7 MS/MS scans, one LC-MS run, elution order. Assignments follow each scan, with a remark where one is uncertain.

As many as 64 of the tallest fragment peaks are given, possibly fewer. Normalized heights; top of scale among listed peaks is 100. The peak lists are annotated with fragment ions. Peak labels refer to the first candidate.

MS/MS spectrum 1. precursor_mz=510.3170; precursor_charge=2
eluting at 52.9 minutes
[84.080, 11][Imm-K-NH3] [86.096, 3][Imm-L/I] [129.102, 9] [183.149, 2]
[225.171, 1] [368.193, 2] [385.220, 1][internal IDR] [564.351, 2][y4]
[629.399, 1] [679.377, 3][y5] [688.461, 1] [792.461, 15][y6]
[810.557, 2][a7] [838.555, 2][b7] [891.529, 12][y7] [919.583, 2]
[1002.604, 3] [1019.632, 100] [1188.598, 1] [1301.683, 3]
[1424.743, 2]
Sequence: KVIDRILY (99%)

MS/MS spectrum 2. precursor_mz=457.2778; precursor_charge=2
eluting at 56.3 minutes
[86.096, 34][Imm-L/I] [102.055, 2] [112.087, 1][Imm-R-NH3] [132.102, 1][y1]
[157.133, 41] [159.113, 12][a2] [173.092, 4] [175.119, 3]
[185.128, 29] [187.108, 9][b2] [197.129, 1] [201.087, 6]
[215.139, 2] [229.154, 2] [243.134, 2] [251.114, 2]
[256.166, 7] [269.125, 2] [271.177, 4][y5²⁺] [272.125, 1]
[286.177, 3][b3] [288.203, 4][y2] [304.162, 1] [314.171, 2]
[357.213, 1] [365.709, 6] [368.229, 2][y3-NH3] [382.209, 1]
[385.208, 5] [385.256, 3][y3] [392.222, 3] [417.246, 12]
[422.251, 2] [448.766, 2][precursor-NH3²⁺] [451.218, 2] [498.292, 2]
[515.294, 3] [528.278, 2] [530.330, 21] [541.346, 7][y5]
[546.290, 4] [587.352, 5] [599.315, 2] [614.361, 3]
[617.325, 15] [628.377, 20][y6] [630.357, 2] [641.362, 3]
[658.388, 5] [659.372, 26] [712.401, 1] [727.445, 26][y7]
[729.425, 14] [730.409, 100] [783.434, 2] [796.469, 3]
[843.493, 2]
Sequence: SVVSGVPRL (90%)

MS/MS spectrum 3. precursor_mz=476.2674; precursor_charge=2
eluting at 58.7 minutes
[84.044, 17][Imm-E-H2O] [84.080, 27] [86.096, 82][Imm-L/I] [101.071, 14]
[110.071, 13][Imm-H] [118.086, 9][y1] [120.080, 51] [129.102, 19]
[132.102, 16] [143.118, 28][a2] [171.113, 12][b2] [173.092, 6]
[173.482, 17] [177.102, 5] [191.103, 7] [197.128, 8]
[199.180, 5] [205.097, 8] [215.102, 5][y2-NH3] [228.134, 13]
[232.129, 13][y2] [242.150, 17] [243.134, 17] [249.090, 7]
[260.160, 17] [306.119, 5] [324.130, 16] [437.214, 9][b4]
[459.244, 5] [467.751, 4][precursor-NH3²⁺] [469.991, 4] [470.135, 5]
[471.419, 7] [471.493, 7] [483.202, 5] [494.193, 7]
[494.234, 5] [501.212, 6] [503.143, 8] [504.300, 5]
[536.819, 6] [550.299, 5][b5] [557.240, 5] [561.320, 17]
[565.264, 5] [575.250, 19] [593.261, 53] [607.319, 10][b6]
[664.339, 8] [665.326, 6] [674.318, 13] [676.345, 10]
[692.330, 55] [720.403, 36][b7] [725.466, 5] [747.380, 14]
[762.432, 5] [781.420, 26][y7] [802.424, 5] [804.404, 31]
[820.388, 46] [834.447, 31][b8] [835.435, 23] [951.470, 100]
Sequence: GIEHLGLNV (95%)

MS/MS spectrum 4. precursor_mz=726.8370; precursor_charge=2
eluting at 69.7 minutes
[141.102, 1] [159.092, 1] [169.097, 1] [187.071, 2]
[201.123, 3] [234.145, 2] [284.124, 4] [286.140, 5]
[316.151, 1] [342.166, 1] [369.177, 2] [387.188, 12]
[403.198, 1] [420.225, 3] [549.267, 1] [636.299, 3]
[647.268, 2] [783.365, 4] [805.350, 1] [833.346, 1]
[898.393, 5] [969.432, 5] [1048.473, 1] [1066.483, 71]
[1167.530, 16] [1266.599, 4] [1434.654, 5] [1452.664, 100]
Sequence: unknown

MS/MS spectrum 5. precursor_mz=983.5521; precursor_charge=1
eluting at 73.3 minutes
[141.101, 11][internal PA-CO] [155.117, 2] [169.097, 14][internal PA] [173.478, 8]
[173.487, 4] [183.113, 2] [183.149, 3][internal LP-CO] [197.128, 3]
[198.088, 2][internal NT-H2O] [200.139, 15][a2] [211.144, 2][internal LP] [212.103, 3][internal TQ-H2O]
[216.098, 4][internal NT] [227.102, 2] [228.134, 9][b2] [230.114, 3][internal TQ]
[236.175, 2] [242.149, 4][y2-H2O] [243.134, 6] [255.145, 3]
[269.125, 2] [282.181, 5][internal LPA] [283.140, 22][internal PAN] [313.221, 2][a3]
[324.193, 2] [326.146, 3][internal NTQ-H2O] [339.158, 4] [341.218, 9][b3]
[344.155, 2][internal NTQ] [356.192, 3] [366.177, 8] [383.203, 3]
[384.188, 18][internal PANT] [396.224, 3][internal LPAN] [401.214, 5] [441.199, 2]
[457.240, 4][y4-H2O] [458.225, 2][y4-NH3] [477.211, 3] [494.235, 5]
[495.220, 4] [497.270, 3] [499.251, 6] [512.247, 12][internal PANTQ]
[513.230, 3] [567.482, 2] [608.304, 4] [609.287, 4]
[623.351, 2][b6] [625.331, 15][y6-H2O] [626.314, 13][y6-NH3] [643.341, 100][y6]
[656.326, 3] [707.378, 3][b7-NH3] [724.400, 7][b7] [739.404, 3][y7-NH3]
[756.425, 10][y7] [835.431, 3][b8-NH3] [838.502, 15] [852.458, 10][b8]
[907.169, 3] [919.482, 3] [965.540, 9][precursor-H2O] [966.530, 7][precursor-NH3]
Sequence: NLLPANTQI (95%)

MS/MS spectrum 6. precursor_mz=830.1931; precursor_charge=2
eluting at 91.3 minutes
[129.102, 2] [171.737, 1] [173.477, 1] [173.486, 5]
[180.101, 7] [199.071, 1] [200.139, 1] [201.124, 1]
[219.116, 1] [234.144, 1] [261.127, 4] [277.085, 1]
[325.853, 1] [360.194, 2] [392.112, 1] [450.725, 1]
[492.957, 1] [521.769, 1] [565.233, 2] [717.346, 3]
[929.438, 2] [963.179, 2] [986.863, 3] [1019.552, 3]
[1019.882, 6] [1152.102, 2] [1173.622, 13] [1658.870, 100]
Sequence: none found

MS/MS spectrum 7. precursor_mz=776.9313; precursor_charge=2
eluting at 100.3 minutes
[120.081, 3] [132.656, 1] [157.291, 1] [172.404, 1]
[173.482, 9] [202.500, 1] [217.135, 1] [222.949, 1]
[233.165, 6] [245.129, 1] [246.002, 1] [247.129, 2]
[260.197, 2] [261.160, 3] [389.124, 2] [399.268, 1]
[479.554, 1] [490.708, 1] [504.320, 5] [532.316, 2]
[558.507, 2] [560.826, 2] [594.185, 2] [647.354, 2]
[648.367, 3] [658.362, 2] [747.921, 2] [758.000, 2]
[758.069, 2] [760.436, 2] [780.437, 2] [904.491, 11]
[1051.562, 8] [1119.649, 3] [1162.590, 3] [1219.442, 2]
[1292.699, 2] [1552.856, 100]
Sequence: unassigned

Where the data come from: Organism: Homo sapiens. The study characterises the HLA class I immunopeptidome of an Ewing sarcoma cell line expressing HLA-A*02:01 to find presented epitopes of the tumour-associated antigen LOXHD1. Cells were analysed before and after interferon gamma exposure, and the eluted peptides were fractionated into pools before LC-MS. Sample details: run type: fraction series; strain: SK-N-MC expressing HLA-A*02:01; material: cells; health: Ewing sarcoma; treatment: untreated; extract: HLA class I peptides (bb7.2 immunoprecipitation); fraction: 10. Take into account that no protease digestion was applied to these peptides. Measured on Orbitrap Fusion.